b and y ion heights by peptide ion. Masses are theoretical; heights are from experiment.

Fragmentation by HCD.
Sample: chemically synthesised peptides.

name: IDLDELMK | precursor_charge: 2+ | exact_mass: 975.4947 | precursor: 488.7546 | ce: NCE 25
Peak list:
'147.113' '5' y1
'229.118' '45' b2
'278.153' '5' y2
'342.202' '2' b3
'374.699' '3' y6²⁺
'391.237' '3' y3
'457.229' '1' b4
'520.280' '7' y4
'586.272' '3' b5
'635.307' '20' y5
'699.356' '1' b6
'748.391' '86' y6
'830.396' '1' b7
'863.418' '100' y7

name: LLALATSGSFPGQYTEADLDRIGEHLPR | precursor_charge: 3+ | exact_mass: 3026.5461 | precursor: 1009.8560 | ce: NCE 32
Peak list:
'175.119' '10' y1
'227.175' '78' b2
'272.172' '16' y2
'298.213' '100' b3
'385.256' '5' y3
'411.297' '9' b4
'482.334' '5' b5
'489.286' '5' y8²⁺
'522.315' '19' y4
'583.381' '2' b6
'603.341' '12' y10²⁺
'651.357' '3' y5
'696.373' '5' y12²⁺
'708.379' '5' y6
'811.418' '2' y14²⁺
'821.463' '4' y7
'892.950' '4' y15²⁺
'977.564' '15' y8
'985.490' '4' y17²⁺
'1034.016' '40' y18²⁺
'1107.551' '10' y19²⁺
'1179.577' '21' y21²⁺
'1205.675' '10' y10
'1223.093' '24' y22²⁺
'1273.617' '23' y23²⁺
'1309.136' '16' y24²⁺
'1365.678' '4' y25²⁺

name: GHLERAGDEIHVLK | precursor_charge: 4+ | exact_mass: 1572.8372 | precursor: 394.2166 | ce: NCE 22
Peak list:
'147.113' '10' y1
'180.136' '1' y3²⁺
'195.088' '38' b2
'219.111' '1' b4²⁺
'248.666' '19' y4²⁺
'260.197' '6' y2
'297.161' '2' b5²⁺
'305.208' '34' y5²⁺
'308.172' '5' b3
'327.850' '1' y9³⁺
'332.680' '1' b6²⁺
'359.265' '17' y3
'369.729' '3' y6²⁺
'379.884' '3' y10³⁺
'405.867' '35' b11³⁺
'418.704' '14' b8²⁺
'422.898' '14' y11³⁺
'437.214' '1' b4
'438.890' '14' b12³⁺
'455.753' '2' y8²⁺
'460.593' '100' y12³⁺
'476.585' '6' b13³⁺
'483.225' '57' b9²⁺
'491.272' '2' y9²⁺
'496.324' '14' y4
'506.279' '3' y13³⁺
'539.767' '13' b10²⁺
'569.322' '1' y10²⁺
'608.297' '15' b11²⁺
'609.408' '1' y5
'633.844' '3' y11²⁺
'657.831' '2' b12²⁺
'836.401' '1' b8
'910.499' '1' y8
'965.444' '4' b9
'1078.528' '2' b10

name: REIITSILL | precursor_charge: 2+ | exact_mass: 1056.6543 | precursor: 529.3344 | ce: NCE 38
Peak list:
'132.102' '16' y1
'245.186' '24' y2
'256.663' '2' b4²⁺
'286.151' '2' b2
'307.187' '1' b5²⁺
'399.235' '14' b3
'512.319' '10' b4
'613.367' '8' b5
'700.399' '100' b6
'813.483' '70' b7
'926.567' '11' b8